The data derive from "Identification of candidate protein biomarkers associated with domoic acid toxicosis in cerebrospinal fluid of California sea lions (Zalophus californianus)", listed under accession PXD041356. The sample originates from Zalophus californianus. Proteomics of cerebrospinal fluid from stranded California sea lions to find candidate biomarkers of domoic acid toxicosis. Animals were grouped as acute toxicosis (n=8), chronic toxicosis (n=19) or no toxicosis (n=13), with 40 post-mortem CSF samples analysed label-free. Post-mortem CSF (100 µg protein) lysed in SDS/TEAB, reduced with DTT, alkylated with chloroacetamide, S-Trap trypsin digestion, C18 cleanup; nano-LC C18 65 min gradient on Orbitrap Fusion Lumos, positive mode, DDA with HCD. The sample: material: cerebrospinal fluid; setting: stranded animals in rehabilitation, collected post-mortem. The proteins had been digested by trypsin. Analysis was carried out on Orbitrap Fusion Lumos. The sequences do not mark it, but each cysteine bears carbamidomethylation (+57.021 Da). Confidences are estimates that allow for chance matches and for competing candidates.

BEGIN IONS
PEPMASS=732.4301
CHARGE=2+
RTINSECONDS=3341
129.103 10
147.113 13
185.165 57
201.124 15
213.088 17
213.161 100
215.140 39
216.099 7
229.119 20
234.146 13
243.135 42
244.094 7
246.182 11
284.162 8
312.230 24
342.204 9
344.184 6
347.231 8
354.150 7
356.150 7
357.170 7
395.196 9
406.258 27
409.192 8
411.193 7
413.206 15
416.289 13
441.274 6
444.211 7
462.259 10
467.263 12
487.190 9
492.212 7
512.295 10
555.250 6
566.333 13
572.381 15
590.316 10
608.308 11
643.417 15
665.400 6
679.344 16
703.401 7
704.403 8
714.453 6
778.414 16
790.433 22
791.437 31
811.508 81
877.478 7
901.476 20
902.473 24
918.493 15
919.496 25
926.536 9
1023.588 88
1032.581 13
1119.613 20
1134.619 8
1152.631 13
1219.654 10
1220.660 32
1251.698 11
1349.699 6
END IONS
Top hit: VLVEPDPAAGVAVVK
Certainty: secure
Modifications: none
Calculated mass: 1462.8395 Da
Error: +4.2 ppm
Matched intensity: 54%
Species: Zalophus californianus
Observed mass: 1462.846 Da
Residues the ladder does not order: V1-L2, G10-V11
Assignments:
- b2, 213.16
- y11, 1023.59
- y9, 811.51
- a2, 185.17
- y9 2+, 406.26
- b3, 312.23
- internal-VE, 229.12
- b12, 1119.61
- internal-PD, 213.09
- y7, 643.42
- y6, 572.38
- internal-VE-CO, 201.12
- y4, 416.29
- y12, 1152.63
- y1, 147.11
- internal-PAAGVA, 467.26
- y2, 246.18
- y13, 1251.70
- y1-H2O, 129.10
- y11 2+, 512.30
- y10, 926.54
- internal-LVE, 342.20
- y12-H2O, 1134.62
- b4, 441.27
- y8, 714.45